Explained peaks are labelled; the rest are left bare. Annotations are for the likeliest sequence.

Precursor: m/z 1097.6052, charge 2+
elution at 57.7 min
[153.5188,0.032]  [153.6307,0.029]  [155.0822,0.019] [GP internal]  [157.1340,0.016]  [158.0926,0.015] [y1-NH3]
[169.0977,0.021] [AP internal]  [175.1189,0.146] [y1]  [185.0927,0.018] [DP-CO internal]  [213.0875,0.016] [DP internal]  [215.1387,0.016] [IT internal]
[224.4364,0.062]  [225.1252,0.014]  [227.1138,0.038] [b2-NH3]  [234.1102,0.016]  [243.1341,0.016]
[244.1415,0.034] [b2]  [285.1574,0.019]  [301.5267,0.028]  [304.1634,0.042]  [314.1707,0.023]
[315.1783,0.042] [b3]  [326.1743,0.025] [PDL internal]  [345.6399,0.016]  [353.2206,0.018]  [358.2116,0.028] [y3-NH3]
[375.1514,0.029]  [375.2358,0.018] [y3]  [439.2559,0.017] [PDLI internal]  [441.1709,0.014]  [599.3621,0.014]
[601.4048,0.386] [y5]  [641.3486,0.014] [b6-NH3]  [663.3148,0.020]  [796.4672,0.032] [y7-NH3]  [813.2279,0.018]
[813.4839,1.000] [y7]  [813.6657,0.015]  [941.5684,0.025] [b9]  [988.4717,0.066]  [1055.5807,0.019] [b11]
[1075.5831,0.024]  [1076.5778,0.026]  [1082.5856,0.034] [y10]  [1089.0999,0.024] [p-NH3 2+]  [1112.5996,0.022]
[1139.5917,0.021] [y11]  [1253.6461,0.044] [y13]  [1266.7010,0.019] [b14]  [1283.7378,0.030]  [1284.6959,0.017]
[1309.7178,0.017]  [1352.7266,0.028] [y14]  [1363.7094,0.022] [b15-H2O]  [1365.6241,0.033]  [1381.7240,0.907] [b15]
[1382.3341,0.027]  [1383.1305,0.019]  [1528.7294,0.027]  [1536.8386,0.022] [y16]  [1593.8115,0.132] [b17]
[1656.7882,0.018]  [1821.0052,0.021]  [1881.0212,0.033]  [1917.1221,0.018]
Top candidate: SRAPFVALVGGGPGDPDLITVR, 99%
Modified residues: none
Chemical formula: C98H160N28O29
Share of listed intensity explained: 79%
Bond coverage: 12 of 21
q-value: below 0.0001
Measured neutral mass: 2193.196 Da
Order not fixed by the main ion series: S1-R2, P4-V6, A7-L8, P13-G14, P16-D17, T20-V21

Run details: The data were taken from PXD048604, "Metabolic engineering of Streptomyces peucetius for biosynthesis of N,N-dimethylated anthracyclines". The specimen is from Streptomyces peucetius subsp. caesius. Protease for the digest: trypsin. Spectra were recorded on Q Exactive HF using HCD fragmentation.